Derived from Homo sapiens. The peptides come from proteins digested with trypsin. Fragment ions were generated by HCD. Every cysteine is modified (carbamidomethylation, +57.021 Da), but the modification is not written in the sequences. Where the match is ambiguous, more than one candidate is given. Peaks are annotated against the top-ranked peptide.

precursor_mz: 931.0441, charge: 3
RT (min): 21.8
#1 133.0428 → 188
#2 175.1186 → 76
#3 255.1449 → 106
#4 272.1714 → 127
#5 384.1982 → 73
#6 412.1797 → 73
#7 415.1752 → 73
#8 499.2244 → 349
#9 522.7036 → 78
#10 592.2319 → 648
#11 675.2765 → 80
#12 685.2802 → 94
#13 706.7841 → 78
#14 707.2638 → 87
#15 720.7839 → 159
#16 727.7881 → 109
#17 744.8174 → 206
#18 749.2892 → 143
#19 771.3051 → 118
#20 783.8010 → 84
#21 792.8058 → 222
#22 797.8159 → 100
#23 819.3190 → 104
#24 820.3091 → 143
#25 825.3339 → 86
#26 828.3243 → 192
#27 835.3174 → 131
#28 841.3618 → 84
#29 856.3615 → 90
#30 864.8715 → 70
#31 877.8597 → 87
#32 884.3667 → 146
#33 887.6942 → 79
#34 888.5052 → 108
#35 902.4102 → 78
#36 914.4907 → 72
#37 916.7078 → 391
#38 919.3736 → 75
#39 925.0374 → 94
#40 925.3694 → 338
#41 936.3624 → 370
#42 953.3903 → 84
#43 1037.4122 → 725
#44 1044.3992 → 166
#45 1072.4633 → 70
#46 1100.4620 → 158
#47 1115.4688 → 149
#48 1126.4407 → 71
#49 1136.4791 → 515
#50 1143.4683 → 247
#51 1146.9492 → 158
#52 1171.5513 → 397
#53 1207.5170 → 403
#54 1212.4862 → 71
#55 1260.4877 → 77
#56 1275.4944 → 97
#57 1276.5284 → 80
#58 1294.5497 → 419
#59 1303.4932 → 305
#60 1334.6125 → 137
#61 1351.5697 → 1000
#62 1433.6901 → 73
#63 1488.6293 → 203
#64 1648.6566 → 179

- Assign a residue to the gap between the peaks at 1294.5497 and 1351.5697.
  The distance between the peaks is 57.0200, which fits the residue mass of glycine (G), 57.0215.

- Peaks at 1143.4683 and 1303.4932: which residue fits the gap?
  A difference of 160.0249 is observed; it matches cysteine (C) with carbamidomethylation, residue mass 160.0306.

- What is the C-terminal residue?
  Residue: arginine (R).

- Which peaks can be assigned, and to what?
  y1+ +R at 175.12, y2+ +P at 272.17, y4+ +CC at 592.23, y5+ +D at 707.26, y6+ +Q at 835.32, y7+ +T at 936.36, y8+ +T at 1037.41, y9+ +V at 1136.48, y10+ +A at 1207.52, y11+ +S at 1294.55, y12+ +G at 1351.57, y13+ +H at 1488.63, y13++ at 744.82, y14+ +C at 1648.66, y19++ at 1146.95, y22+++ +PRD at 887.69, b3+ +(carb)-SPR at 384.20, b4+ +D at 499.22, b7+ +PCQ at 884.37, b8+ +C at 1044.40, b8++ at 522.70, b9+ +V at 1143.47, b10+ +C at 1303.49, b11++ +H at 720.78, b12++ +G at 749.29, b13++ +S at 792.81, b14++ +A at 828.32, b15++ +V at 877.86, b21++ at 1260.49, y2-NH3+ at 255.14, y3-NH3+ at 415.18, y11-H2O+ at 1276.53, b9-NH3+ at 1126.44, b13-H2O++ at 783.80, b14-H2O++ at 819.32, b16-H2O++ at 919.37, a9+ at 1115.47, a10+ at 1275.49, parent-H2O+++ at 925.04, parent-NH3+++ at 925.37, immonium C(cam) at 133.04

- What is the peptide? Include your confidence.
  (carb)-SPRDPCQCVCHGSAVTTQDCCPR
Match confidence: confident, 99%
Other candidates: n/a